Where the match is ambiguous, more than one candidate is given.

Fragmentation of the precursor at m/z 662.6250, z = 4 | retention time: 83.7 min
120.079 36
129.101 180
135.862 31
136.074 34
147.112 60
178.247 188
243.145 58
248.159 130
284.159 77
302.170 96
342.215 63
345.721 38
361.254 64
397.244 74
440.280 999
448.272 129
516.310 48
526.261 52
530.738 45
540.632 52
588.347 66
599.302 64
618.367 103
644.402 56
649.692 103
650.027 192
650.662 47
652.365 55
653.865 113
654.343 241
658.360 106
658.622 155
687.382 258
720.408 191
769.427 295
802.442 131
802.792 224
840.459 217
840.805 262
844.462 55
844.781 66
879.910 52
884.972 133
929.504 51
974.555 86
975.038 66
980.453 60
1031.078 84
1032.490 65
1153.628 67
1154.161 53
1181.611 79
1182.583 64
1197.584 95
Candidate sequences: {"KNVFVIGATNRPDQIDPAILRPGR": "90%"}
Chemical formula: C117H195N37O33
Calculated mass: 2646.4718 Da
Mass error: -0.3 ppm
Intensity explained: 47%
Cleavages seen: 9 of 23
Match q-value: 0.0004
Fragment matches:
y8++ 440.280
y21+++ 769.427
y19+++ 687.382
y23+++ 840.459
y18+++ isotope 650.027
y20+++ 720.408
b16++ 884.972
y14++ 802.442
precursor-NH3++++ 658.360
y18+++ 649.692
y11++ 618.367
y21++ 1153.628
b5 588.347
b3 342.215
b2 243.145
imm F 120.079

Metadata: Experimental condition: organism: Saccharomyces cerevisiae. Digested with trypsin. The method of fragmentation was HCD.